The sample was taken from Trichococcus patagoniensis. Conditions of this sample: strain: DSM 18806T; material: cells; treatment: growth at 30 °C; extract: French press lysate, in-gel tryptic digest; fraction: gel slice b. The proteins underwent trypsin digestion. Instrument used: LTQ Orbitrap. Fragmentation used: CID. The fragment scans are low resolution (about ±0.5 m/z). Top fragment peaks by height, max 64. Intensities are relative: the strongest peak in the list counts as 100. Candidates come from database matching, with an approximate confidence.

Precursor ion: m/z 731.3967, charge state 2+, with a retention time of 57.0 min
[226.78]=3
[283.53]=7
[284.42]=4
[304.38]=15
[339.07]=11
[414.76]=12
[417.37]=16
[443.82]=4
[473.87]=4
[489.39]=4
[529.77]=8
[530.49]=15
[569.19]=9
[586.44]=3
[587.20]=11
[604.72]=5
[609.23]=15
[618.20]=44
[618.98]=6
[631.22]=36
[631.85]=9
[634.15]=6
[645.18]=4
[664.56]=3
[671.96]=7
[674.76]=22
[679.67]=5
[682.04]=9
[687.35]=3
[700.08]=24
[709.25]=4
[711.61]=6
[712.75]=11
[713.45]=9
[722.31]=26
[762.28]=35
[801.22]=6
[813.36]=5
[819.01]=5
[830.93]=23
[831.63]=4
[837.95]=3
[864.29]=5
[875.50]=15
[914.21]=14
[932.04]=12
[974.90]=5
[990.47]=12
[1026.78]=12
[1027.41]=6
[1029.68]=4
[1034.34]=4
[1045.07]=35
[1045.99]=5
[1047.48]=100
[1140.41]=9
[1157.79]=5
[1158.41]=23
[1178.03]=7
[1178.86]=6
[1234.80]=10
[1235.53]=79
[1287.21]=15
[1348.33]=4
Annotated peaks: 417.37 -> y3; 530.49 -> y4; 569.19 -> b6-H2O; 587.20 -> b6; 609.23 -> y11-H2O++; 618.20 -> y11++; 631.22 -> y5; 674.76 -> y12++; 682.04 -> b7-H2O; 700.08 -> b7; 722.31 -> parent-H2O++; 762.28 -> y6; 813.36 -> b8-H2O; 875.50 -> y7; 914.21 -> b9-H2O; 990.47 -> y8; 1027.41 -> b10-H2O; 1047.48 -> y9; 1140.41 -> b11-H2O; 1158.41 -> b11; 1235.53 -> y11
Match: ILGMGDLMTLIER
Assignment confidence: 99%
Competing matches: none close
Modifications: none
Elemental formula: C63H112N16O19S2
Matched intensity: 62%
From protein: Signal recognition particle protein (ffh, A0A2T5IAF9)
Residues: 295-307